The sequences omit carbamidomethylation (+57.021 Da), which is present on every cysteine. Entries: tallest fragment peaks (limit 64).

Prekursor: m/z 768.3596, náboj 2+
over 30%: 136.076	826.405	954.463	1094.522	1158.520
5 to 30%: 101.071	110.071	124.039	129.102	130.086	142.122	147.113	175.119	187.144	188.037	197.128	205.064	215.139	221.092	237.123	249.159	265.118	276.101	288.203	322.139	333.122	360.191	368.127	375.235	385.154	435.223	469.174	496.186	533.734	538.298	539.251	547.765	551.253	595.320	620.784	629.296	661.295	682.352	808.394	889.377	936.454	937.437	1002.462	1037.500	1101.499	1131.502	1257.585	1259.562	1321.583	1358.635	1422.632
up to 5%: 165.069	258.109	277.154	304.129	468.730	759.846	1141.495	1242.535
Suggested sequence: ITYGM(+15.99)QGSSGYSLR - 0.99
Calculated mass: 1534.7086 Da; Share of listed intensity explained: 84%; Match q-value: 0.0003; Protein match: Plasma kallikrein (Klkb1, P26262); Location: 360-373; Species: Mus musculus; Neutral mass: 1534.705 Da
Identified fragments: 175.119 = y1 | 288.203 = y2 | 375.235 = y3 | 538.298 = y4 | 595.320 = y5 | 682.352 = y6 | 826.405 = y8 | 954.463 = y9 | 1101.499 = y10 | 551.253 = y10^2 | 1158.520 = y11 | 1321.583 = y12 | 661.295 = y12^2 | 1422.632 = y13 | 215.139 = b2 | 435.223 = b4 | 808.394 = y8-H2O | 936.454 = y9-H2O | 937.437 = y9-NH3 | 468.730 = y9-H2O^2 | 1037.500 = y10-CH4SO | 1094.522 = y11-CH4SO | 1141.495 = y11-NH3 | 1257.585 = y12-CH4SO | 629.296 = y12-CH4SO^2 | 1358.635 = y13-CH4SO | 197.128 = b2-H2O | 360.191 = b3-H2O | 187.144 = a2 | 759.846 = p-NH3^2 | 205.064 = internal GM(+15.99) | 221.092 = internal YG | 237.123 = internal TY-CO | 265.118 = internal TY | 276.101 = internal M(+15.99)Q | 304.129 = internal TYG-H2O | 322.139 = internal TYG | 333.122 = internal GM(+15.99)Q | 368.127 = internal YGM(+15.99) | 469.174 = internal TYGM(+15.99) | 496.186 = internal YGM(+15.99)Q | 101.071 = immonium Q | 136.076 = immonium Y

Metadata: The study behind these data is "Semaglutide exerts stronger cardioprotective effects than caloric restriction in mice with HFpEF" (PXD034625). Taxon: Mus musculus. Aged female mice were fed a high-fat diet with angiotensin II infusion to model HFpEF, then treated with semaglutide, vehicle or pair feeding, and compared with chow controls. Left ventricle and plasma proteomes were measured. Experimental condition: material: blood plasma. Digested with trypsin. Method used for fragmentation: HCD.